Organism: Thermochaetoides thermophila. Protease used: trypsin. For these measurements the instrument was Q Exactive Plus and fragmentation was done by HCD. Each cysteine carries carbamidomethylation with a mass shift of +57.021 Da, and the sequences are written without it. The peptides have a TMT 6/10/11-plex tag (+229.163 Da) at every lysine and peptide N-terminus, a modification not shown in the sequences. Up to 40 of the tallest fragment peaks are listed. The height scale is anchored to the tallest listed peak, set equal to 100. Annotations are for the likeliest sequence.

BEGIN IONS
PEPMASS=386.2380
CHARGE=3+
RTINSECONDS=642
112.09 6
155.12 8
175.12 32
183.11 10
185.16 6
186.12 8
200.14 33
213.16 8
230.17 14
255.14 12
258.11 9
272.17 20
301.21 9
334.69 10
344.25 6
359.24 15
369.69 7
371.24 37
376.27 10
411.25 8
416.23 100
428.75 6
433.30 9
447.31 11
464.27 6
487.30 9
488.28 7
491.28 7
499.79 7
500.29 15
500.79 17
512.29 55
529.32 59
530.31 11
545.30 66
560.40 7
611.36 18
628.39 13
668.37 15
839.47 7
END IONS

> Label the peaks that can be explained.
y1 +R at 175.12 | y2 +P at 272.17 | y6++ at 371.24 | y7++ +D at 428.75 | b1 +A at 301.21 | b2 +D at 416.23 | b3 +L at 529.32 | b4 +V at 628.39 | y2-NH3 at 255.14 | y3-NH3 at 411.25 | y4-NH3 at 512.29 | y5-NH3 at 611.36 | y7-NH3 at 839.47 | internal LV-CO at 185.16 | internal LV at 213.16 | immonium R-NH3 at 112.09 | intact tag at 230.17

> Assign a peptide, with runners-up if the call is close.
ADLVTRPR
Confidence in the match: 0.99
Alternatives: nothing close

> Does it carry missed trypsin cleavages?
Zero missed sites.

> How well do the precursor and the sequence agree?
The deviation from the calculated m/z of 386.2382 is -0.5 ppm.